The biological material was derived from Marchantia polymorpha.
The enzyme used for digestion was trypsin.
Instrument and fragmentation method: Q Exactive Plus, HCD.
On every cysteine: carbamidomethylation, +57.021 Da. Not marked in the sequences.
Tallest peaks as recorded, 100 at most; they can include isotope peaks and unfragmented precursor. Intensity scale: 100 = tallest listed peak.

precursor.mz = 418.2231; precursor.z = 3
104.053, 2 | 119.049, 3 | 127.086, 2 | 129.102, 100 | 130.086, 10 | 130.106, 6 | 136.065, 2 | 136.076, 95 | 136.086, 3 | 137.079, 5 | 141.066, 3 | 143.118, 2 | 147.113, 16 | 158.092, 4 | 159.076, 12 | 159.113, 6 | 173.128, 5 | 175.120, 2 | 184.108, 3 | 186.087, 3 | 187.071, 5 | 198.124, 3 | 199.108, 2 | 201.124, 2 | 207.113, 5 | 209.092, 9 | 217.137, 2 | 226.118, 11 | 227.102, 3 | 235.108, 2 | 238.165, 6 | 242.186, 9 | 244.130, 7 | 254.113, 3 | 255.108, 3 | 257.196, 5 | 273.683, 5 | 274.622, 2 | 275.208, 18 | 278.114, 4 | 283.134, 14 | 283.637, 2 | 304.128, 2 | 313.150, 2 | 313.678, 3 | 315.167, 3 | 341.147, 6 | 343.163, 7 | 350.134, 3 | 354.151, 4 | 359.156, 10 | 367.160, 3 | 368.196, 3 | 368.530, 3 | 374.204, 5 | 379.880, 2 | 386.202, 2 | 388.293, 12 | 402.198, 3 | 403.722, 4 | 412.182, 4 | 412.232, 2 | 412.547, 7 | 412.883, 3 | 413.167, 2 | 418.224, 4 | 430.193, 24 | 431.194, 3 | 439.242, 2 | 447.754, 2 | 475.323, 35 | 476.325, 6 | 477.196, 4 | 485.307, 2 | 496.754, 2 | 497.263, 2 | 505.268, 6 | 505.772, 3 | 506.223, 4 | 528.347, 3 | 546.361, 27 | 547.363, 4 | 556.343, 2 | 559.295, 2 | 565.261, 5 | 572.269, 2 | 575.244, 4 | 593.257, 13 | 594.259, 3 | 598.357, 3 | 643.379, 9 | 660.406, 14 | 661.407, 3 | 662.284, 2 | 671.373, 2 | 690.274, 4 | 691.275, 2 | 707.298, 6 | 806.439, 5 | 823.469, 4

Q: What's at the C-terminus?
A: The residue is lysine (K).

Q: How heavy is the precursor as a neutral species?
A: Applying (m/z − 1.00728) × 3 yields 1251.647 Da.

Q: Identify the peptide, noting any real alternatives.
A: DKDAYNASLKK
Assignment confidence: 99%
Alternatives: none

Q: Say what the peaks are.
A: 147.113 = y1, 275.208 = y2, 388.293 = y3, 475.323 = y4, 238.165 = y4 2+, 546.361 = y5, 273.683 = y5 2+, 660.406 = y6, 823.469 = y7, 447.754 = y8 2+, 505.268 = y9 2+, 379.880 = y10 3+, 244.130 = b2, 359.156 = b3, 430.193 = b4, 593.257 = b5, 707.298 = b6, 354.151 = b6 2+, 129.102 = y1-H2O, 130.086 = y1-NH3, 257.196 = y2-H2O, 528.347 = y5-H2O, 643.379 = y6-NH3, 806.439 = y7-NH3, 403.722 = y7-NH3 2+, 439.242 = y8-NH3 2+, 496.754 = y9-NH3 2+, 226.118 = b2-H2O, 227.102 = b2-NH3, 341.147 = b3-H2O, 412.182 = b4-H2O, 413.167 = b4-NH3, 575.244 = b5-H2O, 690.274 = b6-NH3, 402.198 = a4, 565.261 = a5, 412.547 = p-NH3 3+, 418.224 = p 3+, 141.066 = int. AS-H2O, 158.092 = int. NA-CO, 159.076 = int. AS, 173.128 = int. SL-CO, 186.087 = int. NA, 187.071 = int. DA, 201.124 = int. SL, 207.113 = int. AY-CO, 235.108 = int. AY, 242.186 = int. LK, 278.114 = int. YN, 315.167 = int. KDA, 350.134 = int. DAY, 386.202 = int. NASL, 136.076 = immonium Y, 130.106 = y1-H2O isotope, 137.079 = immonium Y isotope, 412.883 = p-NH3 3+ isotope, 431.194 = b4 isotope, 476.325 = y4 isotope, 505.772 = y9 2+ isotope, 547.363 = y5 isotope, 594.259 = b5 isotope, 661.407 = y6 isotope, 691.275 = b6-NH3 isotope